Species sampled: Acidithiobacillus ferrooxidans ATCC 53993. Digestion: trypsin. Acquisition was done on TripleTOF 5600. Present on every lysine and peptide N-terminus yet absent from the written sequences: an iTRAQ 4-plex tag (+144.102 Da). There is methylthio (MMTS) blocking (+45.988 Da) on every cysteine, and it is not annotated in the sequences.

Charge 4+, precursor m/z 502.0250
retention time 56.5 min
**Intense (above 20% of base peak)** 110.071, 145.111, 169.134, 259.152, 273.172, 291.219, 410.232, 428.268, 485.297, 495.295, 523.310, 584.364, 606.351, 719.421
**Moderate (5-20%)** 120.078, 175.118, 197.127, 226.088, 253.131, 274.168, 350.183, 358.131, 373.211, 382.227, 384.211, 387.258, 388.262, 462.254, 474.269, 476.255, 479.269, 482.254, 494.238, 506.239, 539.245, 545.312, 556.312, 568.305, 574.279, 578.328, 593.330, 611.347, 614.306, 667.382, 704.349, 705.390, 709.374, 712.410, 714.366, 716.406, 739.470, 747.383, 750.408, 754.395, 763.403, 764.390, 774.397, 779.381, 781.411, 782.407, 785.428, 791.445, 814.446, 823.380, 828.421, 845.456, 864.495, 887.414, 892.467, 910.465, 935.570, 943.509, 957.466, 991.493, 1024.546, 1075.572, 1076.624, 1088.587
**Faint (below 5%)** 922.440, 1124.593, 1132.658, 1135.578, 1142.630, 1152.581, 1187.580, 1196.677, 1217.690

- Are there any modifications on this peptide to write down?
  Reportable modification: yes; oxidation on M11.

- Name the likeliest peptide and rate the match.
  QHIPVVVNENM(ox)VGHK
Certainty: secure
Other contenders: none in contention

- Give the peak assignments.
  m/z 110.071: immonium H
m/z 145.111: whole tag
m/z 169.134: int PV-28
m/z 197.127: int PV
m/z 273.172: b1
m/z 291.219: y1
m/z 382.227: a2
m/z 410.232: b2
m/z 428.268: y2
m/z 485.297: y3
m/z 523.310: b3
m/z 584.364: y4
m/z 714.366: y5-17
m/z 719.421: b5
m/z 828.421: y6-17
m/z 845.456: y6
m/z 957.466: y7-17
m/z 1142.630: b9-18
m/z 1187.580: y9

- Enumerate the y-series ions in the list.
  y1, y2, y3, y4, y6 and y9.